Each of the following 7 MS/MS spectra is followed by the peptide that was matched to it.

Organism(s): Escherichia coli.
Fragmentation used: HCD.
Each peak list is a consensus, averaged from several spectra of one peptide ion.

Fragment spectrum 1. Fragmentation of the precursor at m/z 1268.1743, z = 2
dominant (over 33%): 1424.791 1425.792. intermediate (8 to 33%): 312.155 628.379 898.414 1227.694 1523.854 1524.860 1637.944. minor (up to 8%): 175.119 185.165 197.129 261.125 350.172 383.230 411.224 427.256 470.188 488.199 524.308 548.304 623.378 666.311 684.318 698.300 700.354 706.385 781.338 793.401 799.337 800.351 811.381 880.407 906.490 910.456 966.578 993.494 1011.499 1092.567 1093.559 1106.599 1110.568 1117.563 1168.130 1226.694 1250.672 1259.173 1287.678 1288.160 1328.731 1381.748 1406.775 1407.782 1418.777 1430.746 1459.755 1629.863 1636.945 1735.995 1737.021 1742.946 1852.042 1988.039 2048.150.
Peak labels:
- 548.304: y5
- 706.385: y7
- 793.401: y8
- 906.490: y9
- 1106.599: y11
- 1418.777: y14
- 1168.130: y23 2+
- 1117.563: b11
- 1629.863: b16
- 1742.946: b17
- 1988.039: b20
- 1259.173: parent-H2O 2+
Ranking:
- AEGYALAGRLDQAISLLSSASSQVK (90%)

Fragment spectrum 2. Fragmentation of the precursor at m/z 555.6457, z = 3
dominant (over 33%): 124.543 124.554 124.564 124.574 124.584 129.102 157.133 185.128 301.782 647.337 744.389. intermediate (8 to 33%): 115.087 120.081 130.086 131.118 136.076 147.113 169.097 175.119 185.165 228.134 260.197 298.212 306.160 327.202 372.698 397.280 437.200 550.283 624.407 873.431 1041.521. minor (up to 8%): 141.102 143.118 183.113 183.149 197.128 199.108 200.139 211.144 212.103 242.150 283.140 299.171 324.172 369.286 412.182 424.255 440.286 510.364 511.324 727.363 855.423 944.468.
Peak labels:
- 175.119: y1
- 306.160: y2
- 437.200: y3
- 550.283: y4
- 647.337: y5
- 324.172: y5 2+
- 744.389: y6
- 372.698: y6 2+
- 873.431: y7
- 944.468: y8
- 1041.521: y9
- 185.128: b2
- 298.212: b3
- 397.280: b4
- 510.364: b5
- 624.407: b6
- 727.363: y6-NH3
- 855.423: y7-H2O
- 157.133: a2
- 369.286: a4
- 141.102: internal-PA-CO
- 169.097: internal-PA
- 183.149: internal-PL-CO
- 200.139: internal-LN-CO
- 211.144: internal-PL
- 212.103: internal-NP
- 228.134: internal-LN
- 283.140: internal-NPA
- 327.202: internal-VLN
- 412.182: internal-NPAE
- 424.255: internal-VLNP
- 440.286: internal-IVLN
Ranking:
- AIIVLNPAEPPLMMR (99%)

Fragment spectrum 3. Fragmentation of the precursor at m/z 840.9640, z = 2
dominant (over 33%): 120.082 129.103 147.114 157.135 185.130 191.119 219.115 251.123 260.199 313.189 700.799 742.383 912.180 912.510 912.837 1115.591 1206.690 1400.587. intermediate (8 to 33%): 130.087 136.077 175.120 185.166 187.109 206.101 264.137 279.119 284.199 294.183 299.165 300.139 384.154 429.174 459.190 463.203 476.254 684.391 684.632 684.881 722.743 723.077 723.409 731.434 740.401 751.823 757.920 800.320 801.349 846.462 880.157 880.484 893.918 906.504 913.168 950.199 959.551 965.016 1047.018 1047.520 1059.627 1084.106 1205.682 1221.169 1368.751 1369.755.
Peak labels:
- 147.114: y1
- 260.199: y2
- 731.434: y6
- 846.462: y7
- 959.551: y8
- 1205.682: y10
- 1368.751: y11
- 684.881: y11 2+
- 185.130: b2
- 313.189: b3
- 476.254: b4
- 129.103: y1-H2O
- 130.087: y1-NH3
- 740.401: y12-NH3 2+
- 157.135: a2
- 120.082: F immonium
- 136.077: Y immonium
- 1206.690: y10 iso1
- 1369.755: y11 iso1
Ranking:
- ALQYFVIDKIDDLK (99%)

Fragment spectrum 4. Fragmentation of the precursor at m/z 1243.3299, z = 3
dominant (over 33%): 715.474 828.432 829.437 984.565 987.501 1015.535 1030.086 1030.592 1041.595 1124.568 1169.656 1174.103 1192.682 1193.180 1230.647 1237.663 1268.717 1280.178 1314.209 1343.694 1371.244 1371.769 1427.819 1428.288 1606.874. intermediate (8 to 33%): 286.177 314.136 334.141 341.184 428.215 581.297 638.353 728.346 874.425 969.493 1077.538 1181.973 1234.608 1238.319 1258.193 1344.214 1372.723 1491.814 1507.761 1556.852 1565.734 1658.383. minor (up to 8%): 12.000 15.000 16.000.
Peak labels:
- 715.474: y7
- 984.565: y10
- 1041.595: y11
- 1169.656: y13
- 1268.717: y14
- 1030.086: y21 2+
- 1192.682: y24 2+
- 1371.244: y27 2+
- 1427.819: y28 2+
- 1491.814: y29 2+
- 1606.874: y31 2+
- 1181.973: y34 3+
- 286.177: b3
- 874.425: b8
- 987.501: b9
- 1124.568: b20 2+
- 1174.103: b21 2+
- 1230.647: b22 2+
- 1280.178: b23 2+
- 1344.214: b25 2+
- 1372.723: b26 2+
- 728.346: b7-H2O
- 969.493: b9-H2O
- 1237.663: parent-NH3 3+
- 1030.592: y21 2+ iso1
- 1193.180: y24 2+ iso1
Ranking:
- AITETTEQLIN[Deamidated]EPLDHRGEVVLVGAGPGDAGLLTLK (90%)

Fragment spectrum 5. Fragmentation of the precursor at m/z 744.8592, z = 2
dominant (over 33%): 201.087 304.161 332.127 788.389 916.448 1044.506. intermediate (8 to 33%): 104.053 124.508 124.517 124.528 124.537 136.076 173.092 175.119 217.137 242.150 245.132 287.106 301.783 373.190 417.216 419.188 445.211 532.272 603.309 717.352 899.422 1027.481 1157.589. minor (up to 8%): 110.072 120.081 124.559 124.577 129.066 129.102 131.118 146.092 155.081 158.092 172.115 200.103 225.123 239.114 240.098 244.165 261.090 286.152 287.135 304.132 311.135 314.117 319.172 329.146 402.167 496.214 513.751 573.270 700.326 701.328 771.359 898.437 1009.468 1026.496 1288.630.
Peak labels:
- 175.119: y1
- 304.161: y2
- 419.188: y3
- 532.272: y4
- 603.309: y5
- 717.352: y6
- 788.389: y7
- 916.448: y8
- 1044.506: y9
- 1157.589: y10
- 1288.630: y11
- 201.087: b2
- 332.127: b3
- 445.211: b4
- 573.270: b5
- 701.328: b6
- 158.092: y1-NH3
- 286.152: y2-H2O
- 287.135: y2-NH3
- 700.326: y6-NH3
- 771.359: y7-NH3
- 898.437: y8-H2O
- 899.422: y8-NH3
- 1026.496: y9-H2O
- 1027.481: y9-NH3
- 513.751: y9-H2O 2+
- 314.117: b3-H2O
- 173.092: a2
- 304.132: a3
- 417.216: a4
- 200.103: internal-QA
- 217.137: internal-ML-CO
- 242.150: internal-LQ
- 245.132: internal-ML
- 261.090: internal-EM
- 373.190: internal-MLQ
- 104.053: M immonium
Ranking:
- AEMLQQANALDER (99%)

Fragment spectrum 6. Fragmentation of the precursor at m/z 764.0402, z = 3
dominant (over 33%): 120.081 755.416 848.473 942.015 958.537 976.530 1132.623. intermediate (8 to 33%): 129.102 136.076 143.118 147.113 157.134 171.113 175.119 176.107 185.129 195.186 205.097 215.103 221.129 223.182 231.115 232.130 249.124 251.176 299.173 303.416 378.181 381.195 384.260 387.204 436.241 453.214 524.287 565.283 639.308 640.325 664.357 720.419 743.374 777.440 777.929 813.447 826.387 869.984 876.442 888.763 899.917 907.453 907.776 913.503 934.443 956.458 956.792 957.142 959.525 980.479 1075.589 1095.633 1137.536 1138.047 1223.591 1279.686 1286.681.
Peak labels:
- 232.130: y2
- 876.442: b8
- 826.387: b15 2+
- 899.917: b16 2+
- 956.458: b17 2+
- 215.103: y2-NH3
- 120.081: F immonium
- 136.076: Y immonium
Ranking:
- AEGKDYIVKDGDVM[Oxidation]NFLFNV (90%)

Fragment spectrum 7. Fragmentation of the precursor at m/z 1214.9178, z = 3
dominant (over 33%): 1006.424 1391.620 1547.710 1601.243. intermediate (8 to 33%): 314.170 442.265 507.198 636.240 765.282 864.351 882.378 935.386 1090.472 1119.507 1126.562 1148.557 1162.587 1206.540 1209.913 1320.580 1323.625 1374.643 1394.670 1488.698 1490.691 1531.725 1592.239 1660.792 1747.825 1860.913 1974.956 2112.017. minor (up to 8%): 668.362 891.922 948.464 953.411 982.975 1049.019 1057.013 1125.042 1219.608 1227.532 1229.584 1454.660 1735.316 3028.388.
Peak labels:
- 507.198: y4
- 636.240: y5
- 765.282: y6
- 864.351: y7
- 935.386: y8
- 1006.424: y9
- 1119.507: y10
- 1206.540: y11
- 1320.580: y12
- 1391.620: y13
- 1490.691: y14
- 1547.710: y15
- 1660.792: y16
- 1747.825: y17
- 1860.913: y18
- 1974.956: y19
- 2112.017: y20
- 1125.042: y21 2+
- 1601.243: y30 2+
- 314.170: b3
- 442.265: b4
- 668.362: b6
- 1323.625: b12
- 1394.670: b13
- 1531.725: b14
- 891.922: b16 2+
- 948.464: b17 2+
- 1126.562: b21 2+
- 1592.239: y30-H2O 2+
- 982.975: b18-H2O 2+
Ranking:
- AELKPETQTGMHAHHNLSLGVANSIAAVEEGC[Carbamidomethyl]DR (99%)